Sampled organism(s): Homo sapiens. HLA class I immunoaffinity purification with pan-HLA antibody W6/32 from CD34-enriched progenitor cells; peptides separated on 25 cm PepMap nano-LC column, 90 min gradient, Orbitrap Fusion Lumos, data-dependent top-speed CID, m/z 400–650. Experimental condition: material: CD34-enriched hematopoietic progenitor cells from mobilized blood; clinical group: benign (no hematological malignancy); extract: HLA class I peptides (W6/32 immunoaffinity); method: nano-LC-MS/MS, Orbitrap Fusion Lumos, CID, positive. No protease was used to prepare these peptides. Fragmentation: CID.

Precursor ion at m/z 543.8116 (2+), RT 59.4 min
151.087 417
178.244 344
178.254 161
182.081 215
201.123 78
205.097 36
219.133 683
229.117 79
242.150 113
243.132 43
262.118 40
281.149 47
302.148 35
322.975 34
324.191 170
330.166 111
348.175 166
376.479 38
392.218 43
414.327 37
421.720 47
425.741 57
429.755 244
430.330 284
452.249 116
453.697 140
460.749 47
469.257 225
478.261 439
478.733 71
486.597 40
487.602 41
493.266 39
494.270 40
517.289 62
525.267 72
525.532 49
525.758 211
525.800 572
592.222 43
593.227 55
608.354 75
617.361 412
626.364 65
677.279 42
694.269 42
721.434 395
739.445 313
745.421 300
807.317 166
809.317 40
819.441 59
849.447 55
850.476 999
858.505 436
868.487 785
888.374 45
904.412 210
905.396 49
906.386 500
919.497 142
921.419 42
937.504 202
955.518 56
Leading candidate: EVLQRIESL
How sure: almost certain, 99%
Molecular formula: C47H83N13O16
Mass error: +0.5 ppm
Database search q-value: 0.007
Precursor neutral mass: 1085.609 Da
Residues whose order the peaks leave open: E1-V2
Ions assigned: 201.123 (a2), 219.133 (y2), 229.117 (b2), 242.150 (internal LQ), 243.132 (internal IE), 324.191 (b3-H2O), 330.166 (y3-H2O), 348.175 (y3), 425.741 (b7-H2O++), 429.755 (y7++), 452.249 (b4-H2O), 469.257 (b8-H2O++), 478.261 (b8++), 608.354 (b5-H2O), 617.361 (y5), 626.364 (b5), 721.434 (b6-H2O), 739.445 (b6), 745.421 (y6), 850.476 (b7-H2O), 858.505 (y7), 868.487 (b7), 937.504 (b8-H2O), 955.518 (b8)